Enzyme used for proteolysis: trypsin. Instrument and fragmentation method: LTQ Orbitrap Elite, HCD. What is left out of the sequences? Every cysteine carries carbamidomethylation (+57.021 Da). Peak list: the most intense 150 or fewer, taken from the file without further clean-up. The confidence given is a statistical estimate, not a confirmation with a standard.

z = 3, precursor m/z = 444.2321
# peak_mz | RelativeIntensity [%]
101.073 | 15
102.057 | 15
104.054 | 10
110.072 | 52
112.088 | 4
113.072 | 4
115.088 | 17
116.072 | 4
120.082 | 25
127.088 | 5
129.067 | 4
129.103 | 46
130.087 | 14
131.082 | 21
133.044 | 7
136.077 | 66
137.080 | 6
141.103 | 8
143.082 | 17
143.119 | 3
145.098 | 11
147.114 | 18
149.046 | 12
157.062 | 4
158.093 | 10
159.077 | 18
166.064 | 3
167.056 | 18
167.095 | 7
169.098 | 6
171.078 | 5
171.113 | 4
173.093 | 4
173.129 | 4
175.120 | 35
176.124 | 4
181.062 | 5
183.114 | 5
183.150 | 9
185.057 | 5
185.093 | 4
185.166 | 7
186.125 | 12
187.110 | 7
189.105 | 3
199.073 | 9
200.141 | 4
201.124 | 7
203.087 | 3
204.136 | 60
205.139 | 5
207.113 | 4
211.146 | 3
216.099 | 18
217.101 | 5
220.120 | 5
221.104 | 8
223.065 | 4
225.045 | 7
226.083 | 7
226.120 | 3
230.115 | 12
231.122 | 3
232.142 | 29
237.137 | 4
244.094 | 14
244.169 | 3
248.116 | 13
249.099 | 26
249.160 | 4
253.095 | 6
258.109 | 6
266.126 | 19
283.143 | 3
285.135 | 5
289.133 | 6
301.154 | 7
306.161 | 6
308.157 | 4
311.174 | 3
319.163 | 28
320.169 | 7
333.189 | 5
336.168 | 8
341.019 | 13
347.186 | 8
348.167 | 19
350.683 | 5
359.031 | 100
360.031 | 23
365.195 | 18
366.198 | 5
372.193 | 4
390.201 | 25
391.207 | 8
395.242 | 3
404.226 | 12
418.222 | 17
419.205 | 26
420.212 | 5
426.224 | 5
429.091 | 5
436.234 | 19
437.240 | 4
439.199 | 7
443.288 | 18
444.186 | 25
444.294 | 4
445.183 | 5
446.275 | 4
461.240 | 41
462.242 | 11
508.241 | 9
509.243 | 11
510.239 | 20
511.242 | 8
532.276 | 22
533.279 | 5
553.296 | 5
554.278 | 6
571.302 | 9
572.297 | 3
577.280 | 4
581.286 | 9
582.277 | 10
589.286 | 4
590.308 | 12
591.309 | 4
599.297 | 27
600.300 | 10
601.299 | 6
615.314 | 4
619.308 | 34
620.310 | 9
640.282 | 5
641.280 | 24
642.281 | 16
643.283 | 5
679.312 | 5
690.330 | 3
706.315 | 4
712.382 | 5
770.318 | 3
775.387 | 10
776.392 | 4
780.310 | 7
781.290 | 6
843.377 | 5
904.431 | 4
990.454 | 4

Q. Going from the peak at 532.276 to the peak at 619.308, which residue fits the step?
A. Delta = 87.032; match: serine (S) (residue mass 87.032).

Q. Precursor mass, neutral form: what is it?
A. The m/z less the proton mass (1.00728), all multiplied by 3, is 1329.674 Da.

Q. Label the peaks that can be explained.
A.
ion	m/z
a1	101.073
imm H	110.072
internal AA-CO	115.088
y1-H2O	129.103
y1-NH3	130.087
internal SA-CO	131.082
imm Y	136.077
imm Y+i	137.080
internal AA	143.082
internal VA-CO	143.119
y1	147.114
internal SA	159.077
internal VA	171.113
internal LS-CO	173.129
internal LS-H2O	183.114
y2-H2O	186.125
y2-NH3	187.110
internal LS	201.124
y2	204.136
y2+i	205.139
internal SAA	230.115
y5(2+)	231.122
internal HV	237.137
internal ADG	244.094
b2-H2O	248.116
b2-NH3	249.099
internal AAD	258.109
b2	266.126
y3-H2O	301.154
y3	319.163
y3+i	320.169
b3-H2O	347.186
b3-NH3	348.167
b3	365.195
b3+i	366.198
y4-H2O	372.193
y4	390.201
y4+i	391.207
b4-H2O	418.222
b4-NH3	419.205
b4-NH3+i	420.212
b4	436.234
b4+i	437.240
y5	461.240
y5+i	462.242
y6	532.276
y6+i	533.279
a5	571.302
b5-H2O	581.286
b5	599.297
b5+i	600.300
b5+2i	601.299
y7	619.308
y7+i	620.310
b6	712.382

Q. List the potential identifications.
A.
#1 QHVAYLSAAADGK - 99%

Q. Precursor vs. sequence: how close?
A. Taking 444.2298 as the calculated m/z, the error equals +5.1 ppm.

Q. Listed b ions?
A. b2, b3, b4, b5 and b6.